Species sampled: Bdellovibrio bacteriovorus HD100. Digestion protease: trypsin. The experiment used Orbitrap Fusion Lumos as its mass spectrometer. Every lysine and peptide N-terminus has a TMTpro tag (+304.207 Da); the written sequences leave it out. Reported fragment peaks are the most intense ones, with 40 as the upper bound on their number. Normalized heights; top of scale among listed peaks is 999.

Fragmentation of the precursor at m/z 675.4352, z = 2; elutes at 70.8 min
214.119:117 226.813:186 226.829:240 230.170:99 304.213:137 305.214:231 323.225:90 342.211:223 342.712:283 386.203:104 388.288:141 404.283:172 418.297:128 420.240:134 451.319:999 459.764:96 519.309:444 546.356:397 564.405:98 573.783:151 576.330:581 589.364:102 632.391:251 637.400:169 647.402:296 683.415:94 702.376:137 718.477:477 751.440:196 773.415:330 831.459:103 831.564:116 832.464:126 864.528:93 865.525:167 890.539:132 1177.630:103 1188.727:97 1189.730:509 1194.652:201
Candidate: VDLPGIK
Chance of being right: 95%
Alternative assignments: nothing close
Modified residues: only the fixed ones
Chemical formula: C50[13C]14H110N10[15N]4O16
Monoisotopic mass: 1348.8575 Da
Mass error: -1.2 ppm
Measured neutral mass: 1348.856 Da
Order taken from the database: P4-G5
Assignments: cleaved tag = 305.214 | b1 = 404.283 | y1 = 451.319 | b2 = 519.309 | y2 = 564.405 | b3 = 632.391 | y4 = 718.477 | y5 = 831.564